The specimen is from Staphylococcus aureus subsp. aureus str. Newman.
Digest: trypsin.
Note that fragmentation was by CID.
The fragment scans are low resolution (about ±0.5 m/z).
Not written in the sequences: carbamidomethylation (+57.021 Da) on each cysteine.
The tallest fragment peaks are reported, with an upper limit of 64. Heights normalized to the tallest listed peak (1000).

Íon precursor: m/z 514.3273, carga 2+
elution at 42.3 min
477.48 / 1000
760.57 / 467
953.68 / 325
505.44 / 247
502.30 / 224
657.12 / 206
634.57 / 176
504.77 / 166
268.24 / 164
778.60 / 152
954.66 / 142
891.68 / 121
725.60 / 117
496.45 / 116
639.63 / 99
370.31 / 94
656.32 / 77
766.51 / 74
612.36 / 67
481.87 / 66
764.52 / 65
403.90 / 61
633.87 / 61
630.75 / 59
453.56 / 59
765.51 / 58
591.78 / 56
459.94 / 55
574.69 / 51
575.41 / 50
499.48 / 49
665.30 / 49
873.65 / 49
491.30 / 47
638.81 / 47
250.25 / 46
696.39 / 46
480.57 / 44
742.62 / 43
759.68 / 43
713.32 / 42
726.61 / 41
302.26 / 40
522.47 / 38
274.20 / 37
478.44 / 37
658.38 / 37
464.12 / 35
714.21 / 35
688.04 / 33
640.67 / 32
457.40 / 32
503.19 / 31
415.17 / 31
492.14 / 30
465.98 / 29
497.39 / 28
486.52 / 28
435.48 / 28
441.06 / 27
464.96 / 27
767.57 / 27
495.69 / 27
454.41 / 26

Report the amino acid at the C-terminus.
That is lysine (K).

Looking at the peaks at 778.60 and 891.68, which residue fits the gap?
The spacing of 113.08 matches leucine or isoleucine (L/I), whose residue mass is 113.08.

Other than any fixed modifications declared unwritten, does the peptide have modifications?
Yes, it is modified: a heavy SILAC label on K1 and a heavy SILAC label on K9.

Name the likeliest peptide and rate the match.
K[Label:13C(6)15N(2)]ILNAPDLK[Label:13C(6)15N(2)]
Probability: 0.98

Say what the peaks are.
  268.24 y2
  477.48 b4
  478.44 b4 M+1
  505.44 p-H2O 2+
  742.62 b7-H2O
  760.57 b7
  778.60 y7
  891.68 y8

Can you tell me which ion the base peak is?
The peak at m/z 477.48 comes from b4, that is, the first 4 residues (KILN), charge 1+.

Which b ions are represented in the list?
b4 and b7.

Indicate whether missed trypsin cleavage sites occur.
It has none.